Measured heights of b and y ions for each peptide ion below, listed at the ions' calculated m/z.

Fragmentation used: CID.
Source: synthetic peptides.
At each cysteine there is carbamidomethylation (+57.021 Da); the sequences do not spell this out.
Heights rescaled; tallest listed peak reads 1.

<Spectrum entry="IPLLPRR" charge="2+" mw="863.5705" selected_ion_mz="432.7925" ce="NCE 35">
<mz>175.119 211.144 271.182 324.228 327.724 376.250 428.273 541.357 654.441 690.466 751.494</mz>
<rel>0.150 0.110 0.030 0.180 0.050 1.000 0.080 0.080 0.100 0.100 0.030</rel>
<annotation>"y1" "b2" "y4++" "b3" "y5++" "y6++" "y3" "y4" "y5" "b6" "y6"</annotation>
</Spectrum>

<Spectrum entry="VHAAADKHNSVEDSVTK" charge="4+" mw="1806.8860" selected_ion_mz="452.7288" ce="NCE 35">
<mz>147.113 217.634 225.627 237.135 248.160 275.148 283.140 308.172 315.495 339.669 344.505 347.229 377.528 379.209 389.203 415.717 420.542 434.261 458.885 472.738 477.235 487.895 489.741 500.914 516.255 520.918 524.594 549.288 554.601 558.270 565.273 570.280 622.318 630.310 678.330 679.831 687.823 731.339 777.399 780.874</mz>
<rel>0.022 0.011 0.011 0.261 0.130 0.043 0.033 0.054 0.043 0.033 0.304 0.076 0.337 0.022 0.076 0.500 0.315 0.239 0.022 0.098 0.011 0.043 0.011 0.022 0.217 0.022 0.359 0.467 0.022 0.065 0.359 0.250 0.022 0.065 1.000 0.380 0.043 0.033 0.174 0.011</rel>
<annotation>"y1" "y4++" "b5++" "b2" "y2" "y5++" "b6++" "b3" "b9+++" "y6++" "b10+++" "y3" "b11+++" "b4" "y7++" "b8++" "b12+++" "y4" "b13+++" "b9++" "y13+++" "b14+++" "y9++" "y14+++" "b10++" "b15+++" "y15+++" "y5" "b16+++" "y10++" "b6" "y16+++" "y11++" "b12++" "y6" "y12++" "b13++" "b14++" "y7" "b15++"</annotation>
</Spectrum>

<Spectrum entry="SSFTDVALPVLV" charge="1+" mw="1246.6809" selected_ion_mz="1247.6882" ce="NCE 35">
<mz>427.292 540.376 708.320 710.481 821.404 825.508 918.457 926.556 1017.525 1073.624 1130.609</mz>
<rel>0.030 0.020 0.040 0.010 0.260 0.010 0.050 0.010 0.480 0.100 1.000</rel>
<annotation>"y4" "y5" "b7" "y7" "b8" "y8" "b9" "y9" "b10" "y10" "b11"</annotation>
</Spectrum>

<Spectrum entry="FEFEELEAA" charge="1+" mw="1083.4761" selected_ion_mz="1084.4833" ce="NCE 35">
<mz>424.187 553.229 682.272 795.356 808.372 924.399 937.415 995.436</mz>
<rel>0.020 0.020 0.060 0.200 0.020 0.540 0.010 1.000</rel>
<annotation>"b3" "b4" "b5" "b6" "y7" "b7" "y8" "b8"</annotation>
</Spectrum>

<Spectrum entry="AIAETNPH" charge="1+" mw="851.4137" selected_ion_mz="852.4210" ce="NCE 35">
<mz>253.130 256.166 367.172 385.208 468.220 486.256 597.263 600.299 668.300 697.352 781.384</mz>
<rel>0.380 0.020 0.170 0.100 0.610 0.080 0.290 0.700 1.000 0.300 0.020</rel>
<annotation>"y2" "b3" "y3" "b4" "y4" "b5" "y5" "b6" "y6" "b7" "y7"</annotation>
</Spectrum>

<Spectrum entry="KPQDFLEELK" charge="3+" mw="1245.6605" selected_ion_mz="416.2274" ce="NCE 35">
<mz>130.602 147.113 226.155 235.124 260.197 308.658 316.187 354.214 365.200 389.239 429.721 447.234 469.241 494.243 511.264 518.282 550.785 616.309 631.366 729.393</mz>
<rel>0.020 0.030 0.030 0.010 0.110 0.090 0.190 0.030 0.440 0.150 0.070 0.020 0.120 0.050 0.050 1.000 0.020 0.380 0.270 0.060</rel>
<annotation>"y2++" "y1" "b2" "b4++" "y2" "b5++" "y5++" "b3" "b6++" "y3" "b7++" "y7++" "b4" "b8++" "y8++" "y4" "b9++" "b5" "y5" "b6"</annotation>
</Spectrum>

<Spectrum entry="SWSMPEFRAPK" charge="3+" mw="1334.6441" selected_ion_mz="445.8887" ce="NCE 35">
<mz>274.119 309.690 422.737 488.258 531.774 595.277 624.813</mz>
<rel>0.160 0.020 0.070 0.030 1.000 0.030 0.010</rel>
<annotation>"b2" "y5++" "y7++" "y8++" "y9++" "b10++" "y10++"</annotation>
</Spectrum>